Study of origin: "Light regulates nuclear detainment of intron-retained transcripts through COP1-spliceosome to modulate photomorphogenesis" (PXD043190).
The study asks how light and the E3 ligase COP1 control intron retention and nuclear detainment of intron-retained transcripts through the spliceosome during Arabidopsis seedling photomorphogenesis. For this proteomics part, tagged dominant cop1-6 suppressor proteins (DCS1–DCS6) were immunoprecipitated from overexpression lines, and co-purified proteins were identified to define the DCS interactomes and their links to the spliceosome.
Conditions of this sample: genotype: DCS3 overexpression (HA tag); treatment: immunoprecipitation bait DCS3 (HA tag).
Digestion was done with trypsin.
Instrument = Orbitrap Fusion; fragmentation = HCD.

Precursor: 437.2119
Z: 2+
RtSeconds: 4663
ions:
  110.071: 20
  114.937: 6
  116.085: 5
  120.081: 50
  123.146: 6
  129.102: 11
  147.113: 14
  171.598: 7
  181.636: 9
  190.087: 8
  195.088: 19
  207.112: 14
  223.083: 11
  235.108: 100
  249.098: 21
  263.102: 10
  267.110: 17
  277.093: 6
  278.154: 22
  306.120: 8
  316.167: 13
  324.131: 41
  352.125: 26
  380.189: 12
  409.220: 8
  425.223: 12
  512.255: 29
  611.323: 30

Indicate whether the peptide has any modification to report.
Nope.

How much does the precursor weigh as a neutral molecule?
By the relation M = (m/z − 1.00728) × 2, M is 872.409 Da.

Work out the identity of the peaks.
- 147.11: y1 +K
- 278.15: y2 +M
- 425.22: y3 +F
- 512.26: y4 +S
- 611.32: y5 +V
- 263.10: b2 +DF
- 129.10: y1-H2O
- 235.11: a2
- 120.08: immonium F

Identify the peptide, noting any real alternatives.
DFVSFMK
Estimated probability: 99%

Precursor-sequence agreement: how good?
Calculation gives m/z 437.2124, hence an error of -1.1 ppm.